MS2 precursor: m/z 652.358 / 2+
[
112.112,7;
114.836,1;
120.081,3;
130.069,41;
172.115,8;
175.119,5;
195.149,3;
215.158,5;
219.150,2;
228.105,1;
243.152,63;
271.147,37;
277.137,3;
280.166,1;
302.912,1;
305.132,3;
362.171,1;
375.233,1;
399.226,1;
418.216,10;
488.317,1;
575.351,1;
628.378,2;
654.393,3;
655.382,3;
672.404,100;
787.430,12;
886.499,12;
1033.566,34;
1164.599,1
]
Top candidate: (+26)-IMFVDPSLTVR
Conf.: probable, 85%
PTMs: an acetaldehyde adduct on the N-terminus
Theoretical neutral mass: 1302.7006 Da
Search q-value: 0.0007
Observed mass: 1302.701 Da
Peak labels: 112.112 a1 | 120.081 imm F | 175.119 y1 | 243.152 a2 | 271.147 b2 | 362.171 int. FVD | 375.233 y3 | 399.226 int. PSLT | 418.216 b3 | 488.317 y4 | 575.351 y5 | 654.393 y6-H2O | 655.382 y6-NH3 | 672.404 y6 | 787.430 y7 | 886.499 y8 | 1033.566 y9 | 1164.599 y10

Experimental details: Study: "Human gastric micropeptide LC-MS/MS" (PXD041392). Sample origin: Homo sapiens. Experimental condition: extract: 3-10 kDa ultrafiltration fraction. Proteolytic enzyme: trypsin. The spectra come from Orbitrap Fusion Lumos, and fragmentation was by HCD.